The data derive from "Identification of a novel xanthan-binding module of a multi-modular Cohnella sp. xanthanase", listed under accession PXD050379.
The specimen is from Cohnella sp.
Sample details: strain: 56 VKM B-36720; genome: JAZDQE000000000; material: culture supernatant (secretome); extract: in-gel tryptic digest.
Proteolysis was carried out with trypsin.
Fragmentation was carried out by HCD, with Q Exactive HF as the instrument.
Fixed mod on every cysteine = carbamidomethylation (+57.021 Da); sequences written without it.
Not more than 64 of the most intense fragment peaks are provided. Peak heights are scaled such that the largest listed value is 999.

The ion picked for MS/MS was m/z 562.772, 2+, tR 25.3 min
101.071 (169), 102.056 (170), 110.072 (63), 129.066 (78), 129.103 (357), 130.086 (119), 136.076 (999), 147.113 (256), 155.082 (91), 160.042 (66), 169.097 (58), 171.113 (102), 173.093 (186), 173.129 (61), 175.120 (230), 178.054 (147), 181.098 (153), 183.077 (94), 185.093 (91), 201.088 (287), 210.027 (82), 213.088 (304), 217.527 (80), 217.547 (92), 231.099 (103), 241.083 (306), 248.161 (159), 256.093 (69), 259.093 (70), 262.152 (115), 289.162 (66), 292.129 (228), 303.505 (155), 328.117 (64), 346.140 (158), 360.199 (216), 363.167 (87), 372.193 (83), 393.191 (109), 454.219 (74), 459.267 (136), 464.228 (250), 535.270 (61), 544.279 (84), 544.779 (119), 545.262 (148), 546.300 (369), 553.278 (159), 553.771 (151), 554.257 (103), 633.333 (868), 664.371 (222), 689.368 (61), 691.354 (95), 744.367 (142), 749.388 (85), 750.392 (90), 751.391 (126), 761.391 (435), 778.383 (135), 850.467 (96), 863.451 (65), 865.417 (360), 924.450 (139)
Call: EAYQSSVANR (high, 99%)
Calculated mass: 1123.5258 Da | Cleavages seen: 8 of 9 | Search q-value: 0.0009 | Protein: Magnesium transport protein CorA (corA, A0ABT6TFN5) | Position in protein: 237-246 | Measured neutral mass: 1123.529 Da
Matched peaks:
- 101.071: imm Q
- 102.056: a1
- 136.076: imm Y
- 171.113: internal-VA
- 173.093: a2
- 175.120: y1
- 183.077: b2-H2O
- 201.088: b2
- 289.162: y2
- 292.129: internal-YQ
- 346.140: b3-H2O
- 360.199: y3
- 363.167: internal-AYQ
- 372.193: y7-H2O 2+
- 454.219: y8-NH3 2+
- 459.267: y4
- 546.300: y5
- 553.771: prec-H2O 2+
- 554.257: prec-NH3 2+
- 633.333: y6
- 744.367: y7-NH3
- 761.391: y7
- 924.450: y8